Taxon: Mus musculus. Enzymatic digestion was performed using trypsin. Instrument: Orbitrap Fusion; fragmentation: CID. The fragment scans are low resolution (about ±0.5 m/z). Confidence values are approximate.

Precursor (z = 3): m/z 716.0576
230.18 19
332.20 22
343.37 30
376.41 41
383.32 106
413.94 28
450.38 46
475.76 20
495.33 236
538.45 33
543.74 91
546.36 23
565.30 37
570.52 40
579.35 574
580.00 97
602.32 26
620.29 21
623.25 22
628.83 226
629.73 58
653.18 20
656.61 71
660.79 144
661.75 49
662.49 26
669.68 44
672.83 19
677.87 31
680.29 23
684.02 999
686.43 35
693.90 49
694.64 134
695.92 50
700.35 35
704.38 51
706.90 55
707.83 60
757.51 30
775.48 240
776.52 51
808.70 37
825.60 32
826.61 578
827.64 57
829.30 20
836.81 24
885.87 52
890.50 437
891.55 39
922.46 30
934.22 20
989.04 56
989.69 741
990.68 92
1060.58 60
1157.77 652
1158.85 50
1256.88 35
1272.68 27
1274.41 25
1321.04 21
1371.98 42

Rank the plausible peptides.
{"[TMT6plex]-IAELGIYPAVDPLDSTSR": "99%"}

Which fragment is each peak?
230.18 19 none
332.20 22 none
343.37 30 b1
376.41 41 none
383.32 106 none
413.94 28 none
450.38 46 y4
475.76 20 none
495.33 236 y9++
538.45 33 none
543.74 91 none
546.36 23 none
565.30 37 y5
570.52 40 none
579.35 574 y11++ or b9++
580.00 97 none
602.32 26 none
620.29 21 none
623.25 22 none
628.83 226 b10++
629.73 58 none
653.18 20 none
656.61 71 b4
660.79 144 y12++
661.75 49 none
662.49 26 none
669.68 44 none
672.83 19 none
677.87 31 none
680.29 23 none
684.02 999 none
686.43 35 b11++
693.90 49 none
694.64 134 none
695.92 50 none
700.35 35 none
704.38 51 none
706.90 55 none
707.83 60 none
757.51 30 y7-H2O
775.48 240 y7
776.52 51 y7 M+1
808.70 37 none
825.60 32 none
826.61 578 b6
827.64 57 b6 M+1
829.30 20 none
836.81 24 none
885.87 52 none
890.50 437 y8
891.55 39 y8 M+1
922.46 30 none
934.22 20 none
989.04 56 none
989.69 741 b7
990.68 92 b7 M+1
1060.58 60 y10
1157.77 652 b9
1158.85 50 b9 M+1
1256.88 35 b10
1272.68 27 none
1274.41 25 none
1321.04 21 none
1371.98 42 b11

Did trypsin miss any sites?
Zero missed sites.

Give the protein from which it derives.
ATP synthase F(1) complex catalytic subunit beta, mitochondrial (Atp5f1b, P56480), residues 389 to 406.